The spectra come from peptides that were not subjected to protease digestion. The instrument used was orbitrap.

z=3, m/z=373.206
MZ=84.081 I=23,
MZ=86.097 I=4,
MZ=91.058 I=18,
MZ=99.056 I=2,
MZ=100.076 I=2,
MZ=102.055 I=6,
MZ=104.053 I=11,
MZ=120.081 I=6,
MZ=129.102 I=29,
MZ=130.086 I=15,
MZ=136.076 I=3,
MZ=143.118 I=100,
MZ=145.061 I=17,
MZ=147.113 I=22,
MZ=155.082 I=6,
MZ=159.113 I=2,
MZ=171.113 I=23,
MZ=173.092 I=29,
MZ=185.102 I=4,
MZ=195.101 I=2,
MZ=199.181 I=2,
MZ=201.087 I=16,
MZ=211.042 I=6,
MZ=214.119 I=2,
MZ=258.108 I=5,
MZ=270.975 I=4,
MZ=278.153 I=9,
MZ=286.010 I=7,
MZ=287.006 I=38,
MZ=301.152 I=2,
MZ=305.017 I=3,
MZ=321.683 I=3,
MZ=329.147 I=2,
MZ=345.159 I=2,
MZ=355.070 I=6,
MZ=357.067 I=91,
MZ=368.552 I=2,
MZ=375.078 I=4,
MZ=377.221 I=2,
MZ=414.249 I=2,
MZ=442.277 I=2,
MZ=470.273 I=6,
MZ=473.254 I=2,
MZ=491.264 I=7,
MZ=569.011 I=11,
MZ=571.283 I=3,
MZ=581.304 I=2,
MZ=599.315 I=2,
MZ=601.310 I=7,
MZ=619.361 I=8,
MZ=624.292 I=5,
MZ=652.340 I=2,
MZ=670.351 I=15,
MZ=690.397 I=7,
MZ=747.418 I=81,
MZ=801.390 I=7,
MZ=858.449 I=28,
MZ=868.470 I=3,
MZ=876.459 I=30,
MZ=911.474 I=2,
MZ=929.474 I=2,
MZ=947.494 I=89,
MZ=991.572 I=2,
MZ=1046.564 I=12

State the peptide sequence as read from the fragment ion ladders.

The precursor's neutral mass is 1116.596 Da, given m/z 373.206 and charge 3+.

y ions read from the C-terminal end; the starting point is water plus a proton (19.018):
y1 147.113: +128.095 = K
y2 278.153: +131.040 = M
y3 377.221: +99.068 = V
y4 491.264: +114.043 = N
y5 619.361: +128.097 = K
y6 690.397: +71.036 = A
y7 747.418: +57.021 = G
y8 876.459: +129.041 = E
y9 947.494: +71.035 = A
y10 1046.564: +99.070 = V
The whole peptide (MH+) lies 71.04 above the last y ion, matching A

The sequence assigned to this spectrum is AVAEGAKNVMK, and its computed mass is 1116.596 Da.

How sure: firm, 99%
Explained peaks: 147.113 is y1, 278.153 is y2, 377.221 is y3, 491.264 is y4, 619.361 is y5, 690.397 is y6, 747.418 is y7, 876.459 is y8, 947.494 is y9, 1046.564 is y10, 171.113 is b2, 129.102 is y1-H2O, 130.086 is y1-NH3, 473.254 is y4-H2O, 858.449 is y8-H2O, 143.118 is a2, 173.092 is internal AE-CO, 201.087 is internal AE, 214.119 is internal NV, 258.108 is internal AEG, 329.147 is internal AEGA, 345.159 is internal NVM, 84.081 is K-NH3 immonium, 102.055 is E immonium, 104.053 is M immonium